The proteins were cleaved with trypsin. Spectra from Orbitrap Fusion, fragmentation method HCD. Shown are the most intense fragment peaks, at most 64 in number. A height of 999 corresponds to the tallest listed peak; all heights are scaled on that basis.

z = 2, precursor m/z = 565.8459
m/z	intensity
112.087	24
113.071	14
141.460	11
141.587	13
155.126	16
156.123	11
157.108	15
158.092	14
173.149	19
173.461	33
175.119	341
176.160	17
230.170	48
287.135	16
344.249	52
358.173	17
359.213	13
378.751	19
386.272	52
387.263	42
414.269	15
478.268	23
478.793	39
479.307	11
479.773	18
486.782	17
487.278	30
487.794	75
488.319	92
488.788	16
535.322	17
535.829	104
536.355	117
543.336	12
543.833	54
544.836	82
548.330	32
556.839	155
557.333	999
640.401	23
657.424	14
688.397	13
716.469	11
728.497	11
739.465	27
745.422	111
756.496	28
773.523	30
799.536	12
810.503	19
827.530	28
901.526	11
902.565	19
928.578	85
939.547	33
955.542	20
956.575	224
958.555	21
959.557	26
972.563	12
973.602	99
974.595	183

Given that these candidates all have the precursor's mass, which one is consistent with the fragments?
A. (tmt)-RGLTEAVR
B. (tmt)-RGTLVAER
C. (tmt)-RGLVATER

B, sequence (tmt)-RGTLVAER. In terms of matched b and y ions, the counts are 7 for A, 11 for B and 8 for C.

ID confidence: 0.99
Fragment matches: imm. R-NH3 at 112.09, y1-H2O at 157.11, y1-NH3 at 158.09, y1 at 175.12, whole tag at 230.17, y2-NH3 at 287.14, y3-NH3 at 358.17, b5 2+ at 378.75, b1 at 386.27, b6 2+ at 414.27, b7 2+ at 478.79, parent-H2O 2+ at 556.84, parent-NH3 2+ at 557.33, b4-NH3 at 640.40, b4 at 657.42, y6 at 688.40, a5 at 728.50, b5-NH3 at 739.47, y7 at 745.42, b5 at 756.50, a6 at 799.54, b6-NH3 at 810.50, b6 at 827.53, a7 at 928.58, b7-NH3 at 939.55, b7 at 956.58